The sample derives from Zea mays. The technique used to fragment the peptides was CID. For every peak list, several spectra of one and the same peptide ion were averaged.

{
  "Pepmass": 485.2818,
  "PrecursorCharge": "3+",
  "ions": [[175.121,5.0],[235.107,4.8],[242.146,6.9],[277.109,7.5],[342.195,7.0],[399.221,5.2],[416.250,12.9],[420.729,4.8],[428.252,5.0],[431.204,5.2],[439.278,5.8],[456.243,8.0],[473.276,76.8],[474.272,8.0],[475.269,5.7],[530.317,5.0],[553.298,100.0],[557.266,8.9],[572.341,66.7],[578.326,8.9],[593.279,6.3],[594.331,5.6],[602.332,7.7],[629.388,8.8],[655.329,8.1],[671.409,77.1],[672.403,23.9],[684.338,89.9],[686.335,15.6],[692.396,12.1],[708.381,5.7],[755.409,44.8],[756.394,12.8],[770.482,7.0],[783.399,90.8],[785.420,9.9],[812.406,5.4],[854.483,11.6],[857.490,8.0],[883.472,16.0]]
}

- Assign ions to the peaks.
  242.146 [int. IGA], 399.221 [y4-NH3], 416.250 [y4], 456.243 [y5-NH3], 473.276 [y5], 474.272 [y5 M+1], 553.298 [b5], 572.341 [y6], 671.409 [y7], 672.403 [y7 M+1], 684.338 [b6], 755.409 [a7], 770.482 [y8], 783.399 [b7]

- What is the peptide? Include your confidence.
  RLPADMVVVGIGAR (high)

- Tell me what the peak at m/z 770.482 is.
  m/z 770.482 is identified as y8, representing the last 8 residues (VVVGIGAR), charge 1+.

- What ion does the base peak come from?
  The peak at m/z 553.298 comes from b5, that is, the first 5 residues (RLPAD), charge 1+.

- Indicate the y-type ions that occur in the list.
  y4, y5, y6, y7 and y8.